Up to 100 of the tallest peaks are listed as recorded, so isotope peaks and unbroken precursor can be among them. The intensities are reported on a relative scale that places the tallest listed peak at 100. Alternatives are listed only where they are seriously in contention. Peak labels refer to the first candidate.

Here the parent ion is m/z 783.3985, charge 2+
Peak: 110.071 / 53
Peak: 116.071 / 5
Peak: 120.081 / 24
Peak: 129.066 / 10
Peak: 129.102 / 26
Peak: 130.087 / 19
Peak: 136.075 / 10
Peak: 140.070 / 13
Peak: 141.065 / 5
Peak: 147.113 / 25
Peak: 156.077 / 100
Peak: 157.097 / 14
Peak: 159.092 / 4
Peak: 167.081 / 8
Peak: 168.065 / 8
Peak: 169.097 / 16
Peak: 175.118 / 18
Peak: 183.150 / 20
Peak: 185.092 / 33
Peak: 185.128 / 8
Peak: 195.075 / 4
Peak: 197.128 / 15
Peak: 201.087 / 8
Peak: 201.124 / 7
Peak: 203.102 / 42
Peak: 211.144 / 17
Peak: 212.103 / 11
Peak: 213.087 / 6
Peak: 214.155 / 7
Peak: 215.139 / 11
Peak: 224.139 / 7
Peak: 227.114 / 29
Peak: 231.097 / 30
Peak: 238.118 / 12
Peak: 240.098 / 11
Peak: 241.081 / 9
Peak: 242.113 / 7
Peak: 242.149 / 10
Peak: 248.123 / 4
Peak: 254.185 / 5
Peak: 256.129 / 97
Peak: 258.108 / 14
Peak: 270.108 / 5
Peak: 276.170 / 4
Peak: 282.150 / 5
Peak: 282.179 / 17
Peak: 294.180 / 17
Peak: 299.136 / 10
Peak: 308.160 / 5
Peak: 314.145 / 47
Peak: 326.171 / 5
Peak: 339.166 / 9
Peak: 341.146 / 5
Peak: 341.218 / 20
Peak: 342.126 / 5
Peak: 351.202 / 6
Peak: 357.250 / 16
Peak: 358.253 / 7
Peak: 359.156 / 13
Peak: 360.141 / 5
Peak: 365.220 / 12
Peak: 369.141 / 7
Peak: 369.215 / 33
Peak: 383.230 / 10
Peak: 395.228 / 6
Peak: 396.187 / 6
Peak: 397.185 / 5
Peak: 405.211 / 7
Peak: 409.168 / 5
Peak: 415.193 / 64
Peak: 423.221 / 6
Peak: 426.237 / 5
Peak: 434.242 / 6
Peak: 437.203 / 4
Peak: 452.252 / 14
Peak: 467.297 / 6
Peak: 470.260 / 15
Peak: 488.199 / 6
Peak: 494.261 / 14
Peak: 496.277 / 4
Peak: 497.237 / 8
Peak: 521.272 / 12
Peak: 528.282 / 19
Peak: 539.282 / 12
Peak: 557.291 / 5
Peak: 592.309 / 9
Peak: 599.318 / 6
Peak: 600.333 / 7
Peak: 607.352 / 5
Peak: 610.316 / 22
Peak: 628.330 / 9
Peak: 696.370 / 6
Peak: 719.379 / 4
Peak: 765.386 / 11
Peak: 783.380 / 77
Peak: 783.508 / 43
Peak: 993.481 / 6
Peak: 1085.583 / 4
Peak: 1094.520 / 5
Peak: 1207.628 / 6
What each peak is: 120.081 immonium F | 129.102 y1-H2O | 130.087 y1-NH3 | 147.113 y1 | 203.102 a2 | 213.087 b2-H2O | 231.097 b2 | 276.170 y2-H2O | 294.180 y2 | 341.146 b3-H2O | 342.126 b3-NH3 | 359.156 b3 | 405.211 y3-H2O | 423.221 y3 | 494.261 y4 | 497.237 y8++ | 607.352 y5 | 993.481 y8 | 1094.520 y9 | 1207.628 y10
Assignment: TEQLTEEQIAEFK 99%
Mods: none | Calculated monoisotopic mass: 1564.7621 Da | Precursor mass error: +13.0 ppm | Intensity explained: 18% | Bond coverage: 9 of 12 | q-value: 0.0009 | Protein: Calmodulin (P04352) | Residues: 5-17 | Species: Chlamydomonas reinhardtii | Order not fixed by the main ion series: T1-E2, E6-Q8

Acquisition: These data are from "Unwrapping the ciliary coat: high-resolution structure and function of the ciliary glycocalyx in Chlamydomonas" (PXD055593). Taxonomy: Chlamydomonas reinhardtii. Experimental condition: strain: M32; genotype: wild type; material: isolated cilia. Protein digestion was performed with trypsin. Note that the data were acquired on Q Exactive HF with HCD fragmentation.